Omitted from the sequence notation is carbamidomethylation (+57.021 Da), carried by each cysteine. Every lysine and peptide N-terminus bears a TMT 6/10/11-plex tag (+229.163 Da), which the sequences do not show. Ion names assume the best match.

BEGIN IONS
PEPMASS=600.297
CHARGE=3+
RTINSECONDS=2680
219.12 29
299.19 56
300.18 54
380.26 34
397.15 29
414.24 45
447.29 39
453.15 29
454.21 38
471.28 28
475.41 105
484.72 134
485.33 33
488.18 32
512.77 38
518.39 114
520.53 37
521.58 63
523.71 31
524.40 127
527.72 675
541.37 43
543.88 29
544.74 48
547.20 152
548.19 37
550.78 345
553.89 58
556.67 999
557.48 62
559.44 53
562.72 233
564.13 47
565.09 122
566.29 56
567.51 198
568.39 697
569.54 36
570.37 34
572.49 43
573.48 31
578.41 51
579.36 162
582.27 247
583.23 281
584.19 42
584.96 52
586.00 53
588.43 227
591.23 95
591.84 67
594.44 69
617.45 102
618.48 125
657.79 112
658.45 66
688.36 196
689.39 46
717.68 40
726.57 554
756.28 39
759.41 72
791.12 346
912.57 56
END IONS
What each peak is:
mz,ion
556.67,y10^2 or b13^3
527.72,b12^3
726.57,b11^2
791.12,b12^2
582.27,y5-H2O
688.36,b4
484.72,b11^3
657.79,b10^2
591.23,b9-H2O^2
759.41,b5
912.57,y8
559.44,b3
689.39,b4+i
756.28,y6
485.33,y4
488.18,b2
219.12,y2
Proposed sequence: EEAEAQGVRDHESL [0.99]
PTMs: only the fixed ones
Elemental formula: C71[13C]4H120N21[15N]O29
Intensity explained: 45%
Cleavages seen: 9 of 13
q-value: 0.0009
Protein: Hepatoma-derived growth factor (Hdgf, P51859)
Taxon: Mus musculus
Observed mass: 1797.869 Da
Residues the ladder does not order: E1-E2, G7-V8, R9-D10, S13-L14

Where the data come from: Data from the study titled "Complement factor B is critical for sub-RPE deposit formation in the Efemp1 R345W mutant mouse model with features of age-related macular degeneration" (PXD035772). In terms of species, the sample is from Mus musculus. The protease here was trypsin. Mass spectrometer Orbitrap Fusion Lumos, fragmentation CID. Fragment m/z values are accurate only to about 0.5.